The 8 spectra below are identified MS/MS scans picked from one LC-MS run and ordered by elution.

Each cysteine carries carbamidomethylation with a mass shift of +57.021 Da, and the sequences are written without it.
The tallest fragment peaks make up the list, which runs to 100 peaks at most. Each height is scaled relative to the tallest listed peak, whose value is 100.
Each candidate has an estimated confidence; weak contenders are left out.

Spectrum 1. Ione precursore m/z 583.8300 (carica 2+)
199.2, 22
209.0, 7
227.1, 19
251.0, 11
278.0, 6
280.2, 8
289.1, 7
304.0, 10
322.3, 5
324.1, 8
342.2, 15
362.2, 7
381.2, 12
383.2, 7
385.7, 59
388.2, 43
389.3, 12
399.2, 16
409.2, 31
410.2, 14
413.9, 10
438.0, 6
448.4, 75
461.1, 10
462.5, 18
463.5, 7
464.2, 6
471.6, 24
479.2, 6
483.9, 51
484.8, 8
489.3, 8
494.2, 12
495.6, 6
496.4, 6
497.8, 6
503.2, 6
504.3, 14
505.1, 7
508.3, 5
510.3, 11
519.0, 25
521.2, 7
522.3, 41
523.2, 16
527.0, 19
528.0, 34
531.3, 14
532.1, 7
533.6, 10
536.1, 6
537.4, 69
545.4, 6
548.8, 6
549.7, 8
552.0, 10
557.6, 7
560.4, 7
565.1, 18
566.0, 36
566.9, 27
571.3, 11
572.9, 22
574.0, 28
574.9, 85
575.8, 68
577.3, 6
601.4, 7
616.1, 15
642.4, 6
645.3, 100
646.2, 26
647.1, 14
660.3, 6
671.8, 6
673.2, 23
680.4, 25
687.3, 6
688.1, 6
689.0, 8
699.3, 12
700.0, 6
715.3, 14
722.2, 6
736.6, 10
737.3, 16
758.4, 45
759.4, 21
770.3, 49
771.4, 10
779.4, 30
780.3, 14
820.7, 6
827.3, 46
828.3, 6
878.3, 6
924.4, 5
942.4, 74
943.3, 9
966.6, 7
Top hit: ISAHIAADVAAK (0.99)
PTMs: none
Ions assigned:
y3 289.1
a4 or b8-H2O(2+) 381.2
y4 388.2
y4 iso1 389.3
b4 409.2
y9(2+) 448.4
y10(2+) 483.9
a5 494.2
y5 503.2
b5-H2O 504.3
b5 522.3
b5 iso1 523.2
precursor-H2O(2+) 574.9
y7 645.3
y7 iso1 646.2
y8 758.4
y8 iso1 759.4
b8 779.4
b8 iso1 780.3
y10 966.6

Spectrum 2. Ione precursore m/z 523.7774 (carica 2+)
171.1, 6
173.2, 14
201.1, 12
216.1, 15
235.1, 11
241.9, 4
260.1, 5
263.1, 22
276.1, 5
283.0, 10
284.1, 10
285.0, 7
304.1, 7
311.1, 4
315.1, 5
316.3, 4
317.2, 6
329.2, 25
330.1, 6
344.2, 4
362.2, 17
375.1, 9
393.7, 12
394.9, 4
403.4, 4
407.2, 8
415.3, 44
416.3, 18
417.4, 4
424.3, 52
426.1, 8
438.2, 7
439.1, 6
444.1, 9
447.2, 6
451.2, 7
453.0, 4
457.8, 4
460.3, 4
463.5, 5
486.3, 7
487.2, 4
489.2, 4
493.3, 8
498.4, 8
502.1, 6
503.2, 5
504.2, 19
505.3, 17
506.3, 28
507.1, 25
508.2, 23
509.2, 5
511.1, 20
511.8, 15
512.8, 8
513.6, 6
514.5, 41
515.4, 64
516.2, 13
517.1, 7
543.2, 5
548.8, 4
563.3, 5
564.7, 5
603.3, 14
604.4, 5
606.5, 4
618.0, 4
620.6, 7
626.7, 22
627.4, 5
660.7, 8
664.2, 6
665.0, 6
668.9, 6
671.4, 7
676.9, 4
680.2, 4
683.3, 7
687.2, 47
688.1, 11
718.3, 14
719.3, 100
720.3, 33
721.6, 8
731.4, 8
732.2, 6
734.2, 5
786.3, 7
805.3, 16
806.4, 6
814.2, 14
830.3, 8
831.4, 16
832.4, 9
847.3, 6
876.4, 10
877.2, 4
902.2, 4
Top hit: LGASDVEVTR (0.99)
PTMs: none
Ions assigned:
b2 171.1
y2 276.1
b4-H2O 311.1
b4 329.2
y3 375.1
b5-H2O 426.1
b5 444.1
y4-H2O 486.3
y4 504.2
precursor-H2O(2+) 514.5
b6 543.2
y5 603.3
y5 iso1 604.4
y6 718.3
y7 805.3
y7 iso1 806.4
y8 876.4

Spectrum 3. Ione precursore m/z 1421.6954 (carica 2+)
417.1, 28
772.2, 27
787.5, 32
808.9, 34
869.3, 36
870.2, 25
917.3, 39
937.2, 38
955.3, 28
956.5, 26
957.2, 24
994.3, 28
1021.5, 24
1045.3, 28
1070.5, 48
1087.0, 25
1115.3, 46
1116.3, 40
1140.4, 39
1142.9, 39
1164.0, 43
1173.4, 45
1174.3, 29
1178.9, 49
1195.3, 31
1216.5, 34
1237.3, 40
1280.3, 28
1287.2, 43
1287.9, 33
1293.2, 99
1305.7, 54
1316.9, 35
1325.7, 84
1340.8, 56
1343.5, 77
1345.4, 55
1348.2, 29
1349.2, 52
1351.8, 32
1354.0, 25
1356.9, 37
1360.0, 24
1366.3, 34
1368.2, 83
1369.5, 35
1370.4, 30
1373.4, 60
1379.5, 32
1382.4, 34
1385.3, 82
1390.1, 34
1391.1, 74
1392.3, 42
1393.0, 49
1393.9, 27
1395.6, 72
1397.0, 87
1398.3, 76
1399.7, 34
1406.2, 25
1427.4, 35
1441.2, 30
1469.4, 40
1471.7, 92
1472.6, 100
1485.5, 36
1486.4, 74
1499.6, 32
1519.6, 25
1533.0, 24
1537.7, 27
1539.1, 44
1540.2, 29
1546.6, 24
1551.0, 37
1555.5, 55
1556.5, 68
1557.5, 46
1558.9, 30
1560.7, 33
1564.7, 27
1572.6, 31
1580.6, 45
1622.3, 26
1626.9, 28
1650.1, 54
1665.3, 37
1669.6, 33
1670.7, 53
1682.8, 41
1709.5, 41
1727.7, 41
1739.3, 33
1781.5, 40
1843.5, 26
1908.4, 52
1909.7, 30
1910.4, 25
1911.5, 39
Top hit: TLQALQYVQQNPDEVCPAGWKPGDK (0.90)
PTMs: only the fixed ones
Ions assigned:
y7 787.5
b8 917.3
y9 955.3
b9 1045.3
b11 1287.9
y12 1343.5
b13 1499.6
y14-H2O 1537.7
y14 1555.5
y15 1669.6

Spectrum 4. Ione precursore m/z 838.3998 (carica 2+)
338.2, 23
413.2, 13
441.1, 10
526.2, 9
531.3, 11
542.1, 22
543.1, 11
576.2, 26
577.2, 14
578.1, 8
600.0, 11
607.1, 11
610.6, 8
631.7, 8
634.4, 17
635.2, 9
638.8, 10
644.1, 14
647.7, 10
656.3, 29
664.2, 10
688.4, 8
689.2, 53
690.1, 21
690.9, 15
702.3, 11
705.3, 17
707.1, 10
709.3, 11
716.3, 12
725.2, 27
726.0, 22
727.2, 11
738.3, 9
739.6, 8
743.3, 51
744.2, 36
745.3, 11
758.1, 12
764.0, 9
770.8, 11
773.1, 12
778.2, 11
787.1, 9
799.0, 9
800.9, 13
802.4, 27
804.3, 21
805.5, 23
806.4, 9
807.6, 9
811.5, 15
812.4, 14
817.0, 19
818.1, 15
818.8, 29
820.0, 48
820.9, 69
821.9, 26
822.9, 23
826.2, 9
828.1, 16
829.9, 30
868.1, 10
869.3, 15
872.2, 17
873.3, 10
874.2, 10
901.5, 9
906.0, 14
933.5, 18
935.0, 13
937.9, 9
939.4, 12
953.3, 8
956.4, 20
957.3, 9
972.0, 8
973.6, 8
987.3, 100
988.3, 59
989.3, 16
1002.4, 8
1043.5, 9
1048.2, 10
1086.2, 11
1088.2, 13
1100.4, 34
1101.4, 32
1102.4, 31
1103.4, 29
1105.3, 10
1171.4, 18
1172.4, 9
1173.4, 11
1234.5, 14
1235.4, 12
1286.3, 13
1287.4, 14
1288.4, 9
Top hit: ILYDAIDESNGFYR (0.99)
PTMs: none
Ions assigned:
y2 338.2
y4 542.1
y4 iso1 543.1
b5 576.2
y5 656.3
b6 689.2
b6 iso1 690.1
y6 743.3
b7 804.3
y7 872.2
y7 iso1 873.3
b8 933.5
y8 987.3
y8 iso1 988.3
b9-H2O 1002.4
y9 1100.4
y10 1171.4
y10 iso1 1172.4
b11-H2O 1173.4

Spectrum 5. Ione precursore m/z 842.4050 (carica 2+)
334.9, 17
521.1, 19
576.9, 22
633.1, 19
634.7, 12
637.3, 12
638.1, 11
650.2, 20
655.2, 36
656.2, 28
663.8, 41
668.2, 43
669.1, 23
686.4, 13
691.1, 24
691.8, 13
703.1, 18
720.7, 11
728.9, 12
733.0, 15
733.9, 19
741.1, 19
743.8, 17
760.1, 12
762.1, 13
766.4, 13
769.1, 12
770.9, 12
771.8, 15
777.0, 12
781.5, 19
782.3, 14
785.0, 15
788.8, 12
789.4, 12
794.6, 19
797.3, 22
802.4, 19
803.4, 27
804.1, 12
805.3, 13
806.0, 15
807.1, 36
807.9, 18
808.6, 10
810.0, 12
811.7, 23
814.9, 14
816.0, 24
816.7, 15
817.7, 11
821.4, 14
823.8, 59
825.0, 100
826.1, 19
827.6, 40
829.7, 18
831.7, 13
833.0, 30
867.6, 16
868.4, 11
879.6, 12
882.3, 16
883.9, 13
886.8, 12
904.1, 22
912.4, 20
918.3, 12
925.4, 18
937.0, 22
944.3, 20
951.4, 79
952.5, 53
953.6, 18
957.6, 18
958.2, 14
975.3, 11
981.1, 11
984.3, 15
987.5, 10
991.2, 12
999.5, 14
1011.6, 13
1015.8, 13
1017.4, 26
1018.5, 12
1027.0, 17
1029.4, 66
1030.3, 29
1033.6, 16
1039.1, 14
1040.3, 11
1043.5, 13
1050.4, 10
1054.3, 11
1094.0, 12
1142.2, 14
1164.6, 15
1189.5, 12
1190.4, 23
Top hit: LEDPTVFTLFADCR (0.90)
PTMs: only the fixed ones
Ions assigned:
y2 334.9
y4 521.1
b6-H2O 637.3
b6 655.2
y11(2+) 663.8
y5 668.2
y5 iso1 669.1
b7 802.4
precursor-H2O(2+) 833.0
y7 882.3
y8 1029.4
y8 iso1 1030.3

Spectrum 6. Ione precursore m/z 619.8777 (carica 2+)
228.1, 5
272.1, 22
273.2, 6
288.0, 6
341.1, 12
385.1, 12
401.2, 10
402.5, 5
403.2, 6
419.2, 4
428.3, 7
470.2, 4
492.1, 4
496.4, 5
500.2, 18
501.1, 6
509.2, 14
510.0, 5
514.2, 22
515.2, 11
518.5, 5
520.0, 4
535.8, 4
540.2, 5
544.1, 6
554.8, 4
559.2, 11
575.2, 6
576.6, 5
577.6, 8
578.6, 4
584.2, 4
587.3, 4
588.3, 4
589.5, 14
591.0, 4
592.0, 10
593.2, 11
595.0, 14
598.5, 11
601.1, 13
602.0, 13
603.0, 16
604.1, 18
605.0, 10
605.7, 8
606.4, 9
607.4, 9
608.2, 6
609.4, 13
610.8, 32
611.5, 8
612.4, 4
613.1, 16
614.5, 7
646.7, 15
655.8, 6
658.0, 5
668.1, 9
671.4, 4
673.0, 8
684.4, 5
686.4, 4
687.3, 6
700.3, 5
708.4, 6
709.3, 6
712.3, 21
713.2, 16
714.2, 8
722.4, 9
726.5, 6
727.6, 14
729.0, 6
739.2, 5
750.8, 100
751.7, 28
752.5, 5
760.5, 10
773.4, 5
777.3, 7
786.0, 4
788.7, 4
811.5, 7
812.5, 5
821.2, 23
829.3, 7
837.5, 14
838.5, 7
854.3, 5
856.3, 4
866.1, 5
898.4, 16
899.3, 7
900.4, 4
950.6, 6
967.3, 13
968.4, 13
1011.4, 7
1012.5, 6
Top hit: NLLSVVLDIPR (0.99)
PTMs: none
Ions assigned:
b2 228.1
y2 272.1
b3 341.1
y3 385.1
b4 428.3
y4 500.2
y4 iso1 501.1
b5-H2O 509.2
b5-H2O iso1 510.0
precursor-H2O(2+) 610.8
y6 712.3
b7-NH3 722.4
y7 811.5
y8 898.4
y8 iso1 899.3
y9 1011.4
y9 iso1 1012.5

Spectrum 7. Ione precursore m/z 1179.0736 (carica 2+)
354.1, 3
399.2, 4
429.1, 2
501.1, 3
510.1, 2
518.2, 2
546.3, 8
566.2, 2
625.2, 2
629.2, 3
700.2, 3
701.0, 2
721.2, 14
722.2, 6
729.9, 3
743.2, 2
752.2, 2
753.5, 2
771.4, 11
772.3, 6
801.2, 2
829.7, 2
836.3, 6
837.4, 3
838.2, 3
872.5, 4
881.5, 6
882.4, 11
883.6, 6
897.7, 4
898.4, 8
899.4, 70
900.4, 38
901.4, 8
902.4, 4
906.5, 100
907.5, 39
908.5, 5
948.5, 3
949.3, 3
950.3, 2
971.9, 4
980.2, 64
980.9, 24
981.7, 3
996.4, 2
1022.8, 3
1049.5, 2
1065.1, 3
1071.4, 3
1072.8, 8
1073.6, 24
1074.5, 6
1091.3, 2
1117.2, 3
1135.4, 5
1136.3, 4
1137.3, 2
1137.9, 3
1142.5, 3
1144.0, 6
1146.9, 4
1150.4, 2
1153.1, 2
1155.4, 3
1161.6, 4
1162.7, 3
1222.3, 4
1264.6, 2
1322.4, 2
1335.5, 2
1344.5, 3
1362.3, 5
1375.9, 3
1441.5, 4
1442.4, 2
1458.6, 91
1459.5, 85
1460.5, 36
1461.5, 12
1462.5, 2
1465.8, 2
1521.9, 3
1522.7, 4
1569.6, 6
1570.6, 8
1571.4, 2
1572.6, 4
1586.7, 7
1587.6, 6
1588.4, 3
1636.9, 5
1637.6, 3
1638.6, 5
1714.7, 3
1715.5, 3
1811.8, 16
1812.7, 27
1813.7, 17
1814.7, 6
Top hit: LVWFPGAQPPEWLDGSMVGDR (0.99)
PTMs: none
Ions assigned:
b3 399.2
a4 518.2
b4 546.3
b6 700.2
y7 721.2
y7 iso1 722.2
b7 771.4
b7 iso1 772.3
y8 836.3
y8 iso1 837.4
b8-H2O 881.5
b8-NH3 882.4
b8 899.4
b8 iso1 900.4
y17(2+) 906.5
y9 949.3
y9 iso1 950.3
y18(2+) 980.2
b9 996.4
y10 1135.4
y10 iso1 1136.3
y12-NH3 1344.5
y13-NH3 1441.5
y13-NH3 iso1 1442.4
y13 1458.6
y13 iso1 1459.5
y14-NH3 1569.6
y14 1586.7
y14 iso1 1587.6
b14 1636.9
y16 1714.7
y17 1811.8

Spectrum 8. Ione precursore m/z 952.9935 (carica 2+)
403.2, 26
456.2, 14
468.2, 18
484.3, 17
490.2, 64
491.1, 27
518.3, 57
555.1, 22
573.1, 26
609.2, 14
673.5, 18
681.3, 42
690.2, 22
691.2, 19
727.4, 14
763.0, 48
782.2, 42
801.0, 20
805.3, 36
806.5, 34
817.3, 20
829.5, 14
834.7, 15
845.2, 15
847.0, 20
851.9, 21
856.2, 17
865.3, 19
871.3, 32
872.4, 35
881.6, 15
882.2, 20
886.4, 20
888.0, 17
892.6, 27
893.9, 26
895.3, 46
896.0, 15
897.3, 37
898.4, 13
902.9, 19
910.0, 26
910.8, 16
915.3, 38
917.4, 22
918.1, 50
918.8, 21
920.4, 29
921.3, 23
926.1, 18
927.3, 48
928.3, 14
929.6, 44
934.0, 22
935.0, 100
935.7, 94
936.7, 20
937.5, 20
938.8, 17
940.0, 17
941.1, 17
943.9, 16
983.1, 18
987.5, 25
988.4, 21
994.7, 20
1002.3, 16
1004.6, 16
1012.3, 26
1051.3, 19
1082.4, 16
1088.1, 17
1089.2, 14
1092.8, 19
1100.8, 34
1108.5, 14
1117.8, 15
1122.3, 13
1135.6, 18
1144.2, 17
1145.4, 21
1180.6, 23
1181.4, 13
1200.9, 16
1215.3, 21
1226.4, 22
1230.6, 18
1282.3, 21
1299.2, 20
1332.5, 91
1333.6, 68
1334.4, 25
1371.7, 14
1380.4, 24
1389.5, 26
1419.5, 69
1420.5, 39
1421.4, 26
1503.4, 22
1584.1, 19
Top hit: SALDVSPFGLIDSLSPMR (0.99)
PTMs: none
Ions assigned:
y3 403.2
b5-H2O 468.2
y4 490.2
y4 iso1 491.1
b6-H2O 555.1
b6 573.1
y6 690.2
y7 805.3
b8 817.3
y8 918.1
precursor-H2O(2+) 943.9
b10 987.5
b11-H2O 1082.4
b12 1215.3
y12 1332.5
y12 iso1 1333.6
y13 1419.5
y13 iso1 1420.5

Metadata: Enzymatic digestion was performed using trypsin. The technique used to fragment the peptides was CID. Fragment masses are of low resolution, good to about 0.5 m/z.